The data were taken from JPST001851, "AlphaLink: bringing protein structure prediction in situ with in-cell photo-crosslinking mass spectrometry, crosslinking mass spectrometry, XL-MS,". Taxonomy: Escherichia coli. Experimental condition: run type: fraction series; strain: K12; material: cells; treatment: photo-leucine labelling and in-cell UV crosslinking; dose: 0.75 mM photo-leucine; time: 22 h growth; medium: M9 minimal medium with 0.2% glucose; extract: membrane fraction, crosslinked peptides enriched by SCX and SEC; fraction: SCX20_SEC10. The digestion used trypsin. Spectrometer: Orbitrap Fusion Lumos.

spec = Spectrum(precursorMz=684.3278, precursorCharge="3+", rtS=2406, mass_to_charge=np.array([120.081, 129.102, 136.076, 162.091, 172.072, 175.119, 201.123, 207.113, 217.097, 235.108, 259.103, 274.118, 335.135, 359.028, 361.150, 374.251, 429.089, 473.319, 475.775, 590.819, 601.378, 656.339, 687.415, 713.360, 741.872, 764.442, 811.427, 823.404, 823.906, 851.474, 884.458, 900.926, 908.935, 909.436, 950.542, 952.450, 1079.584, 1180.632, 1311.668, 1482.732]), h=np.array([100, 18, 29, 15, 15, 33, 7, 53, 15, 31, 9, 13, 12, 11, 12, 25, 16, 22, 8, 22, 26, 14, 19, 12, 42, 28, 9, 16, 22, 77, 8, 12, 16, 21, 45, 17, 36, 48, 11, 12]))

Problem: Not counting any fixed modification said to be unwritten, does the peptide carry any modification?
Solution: The answer is no.

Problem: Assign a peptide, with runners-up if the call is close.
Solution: FSGNYGNMTEVSYQVAKR (0.99)

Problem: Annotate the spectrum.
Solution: 175.12 y1; 374.25 y3; 473.32 y4; 601.38 y5; 764.44 y6; 851.47 y7; 950.54 y8; 475.78 y8 2+; 1079.58 y9; 1180.63 y10; 590.82 y10 2+; 1311.67 y11; 656.34 y11 2+; 713.36 y12 2+; 1482.73 y13; 741.87 y13 2+; 823.40 y14 2+; 908.94 y16 2+; 952.45 y17 2+; 235.11 b2; 217.10 b2-H2O; 274.12 b3-H2O; 207.11 a2; 172.07 internal GN; 259.10 internal SGN; 335.14 internal GNY; 120.08 imm. F; 136.08 imm. Y; 823.91 y14 2+ isotope; 909.44 y16 2+ isotope

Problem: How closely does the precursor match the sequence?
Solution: theoretical_mz=684.3266; error=+1.8 ppm.

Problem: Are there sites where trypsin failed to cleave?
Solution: Total missed: 1 (after K17).

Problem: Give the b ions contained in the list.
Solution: b2.

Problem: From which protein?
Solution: Protein YdgH (ydgH, P76177), residues 267 to 284.